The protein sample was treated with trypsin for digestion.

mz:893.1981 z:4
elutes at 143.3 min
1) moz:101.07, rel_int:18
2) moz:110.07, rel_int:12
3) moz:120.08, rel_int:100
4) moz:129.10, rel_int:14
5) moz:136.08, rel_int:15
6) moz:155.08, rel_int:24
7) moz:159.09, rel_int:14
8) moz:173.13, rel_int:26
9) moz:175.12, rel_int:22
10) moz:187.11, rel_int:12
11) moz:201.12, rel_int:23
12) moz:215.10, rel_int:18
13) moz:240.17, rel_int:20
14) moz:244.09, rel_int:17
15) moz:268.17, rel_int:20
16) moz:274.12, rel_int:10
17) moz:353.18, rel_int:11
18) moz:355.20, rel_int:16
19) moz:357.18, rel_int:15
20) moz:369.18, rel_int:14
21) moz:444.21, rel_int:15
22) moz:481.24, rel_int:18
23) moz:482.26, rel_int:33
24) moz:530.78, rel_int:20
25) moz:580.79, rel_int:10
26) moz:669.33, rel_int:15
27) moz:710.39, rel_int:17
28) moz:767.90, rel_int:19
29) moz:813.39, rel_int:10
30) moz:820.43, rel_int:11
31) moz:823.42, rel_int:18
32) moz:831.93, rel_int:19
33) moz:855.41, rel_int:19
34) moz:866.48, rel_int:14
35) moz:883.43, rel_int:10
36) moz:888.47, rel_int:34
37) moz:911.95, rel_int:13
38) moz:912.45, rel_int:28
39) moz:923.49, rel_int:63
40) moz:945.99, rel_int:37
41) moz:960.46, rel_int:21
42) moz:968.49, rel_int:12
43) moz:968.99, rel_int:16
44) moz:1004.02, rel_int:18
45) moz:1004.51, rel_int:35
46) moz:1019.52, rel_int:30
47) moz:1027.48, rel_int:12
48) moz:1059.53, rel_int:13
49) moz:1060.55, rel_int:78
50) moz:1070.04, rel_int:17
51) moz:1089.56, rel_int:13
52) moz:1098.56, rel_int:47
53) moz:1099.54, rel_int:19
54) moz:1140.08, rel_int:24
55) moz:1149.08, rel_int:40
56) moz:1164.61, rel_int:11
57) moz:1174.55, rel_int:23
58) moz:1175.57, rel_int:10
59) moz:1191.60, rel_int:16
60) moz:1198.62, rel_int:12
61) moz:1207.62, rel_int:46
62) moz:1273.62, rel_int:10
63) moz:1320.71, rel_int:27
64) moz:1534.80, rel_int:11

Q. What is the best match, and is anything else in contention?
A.
* VDPGISWQSGFVTGTFDLQDVLFHGGSSFTVLR [99%]

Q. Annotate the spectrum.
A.
120.08 → imm(F)
1060.55 → y10
923.49 → y9
1098.56 → y20++
1207.62 → y11
1149.08 → y21++
945.99 → y17++
888.47 → y16++
482.26 → b5
1019.52 → y18++
1320.71 → y12
173.13 → int(IS-CO)
155.08 → int(PG)
1140.08 → y21-H2O++
201.12 → int(IS)
1174.55 → b11
175.12 → y1
268.17 → int(PGI)
530.78 → y10++
767.90 → y14++
831.93 → y15++
101.07 → imm(Q)
823.42 → y15-NH3++
215.10 → b2
244.09 → int(QD)
710.39 → y13++
1070.04 → y19++
355.20 → int(PGIS)
669.33 → int(PGISWQ)
357.18 → int(DLQ)
369.18 → b4
866.48 → y8
159.09 → imm(W)
1089.56 → y20-H2O++
187.11 → a2
110.07 → imm(H)
1027.48 → b10
1198.62 → y22++
1534.80 → y14
883.43 → b8
1273.62 → b12
274.12 → int(SW)

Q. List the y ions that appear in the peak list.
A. y1, y8, y9, y10, y11, y12, y13, y14, y15, y16, y17, y18, y19, y20, y21 and y22.

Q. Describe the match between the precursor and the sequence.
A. The error is +0.2 ppm, given a calculated m/z of 893.1979.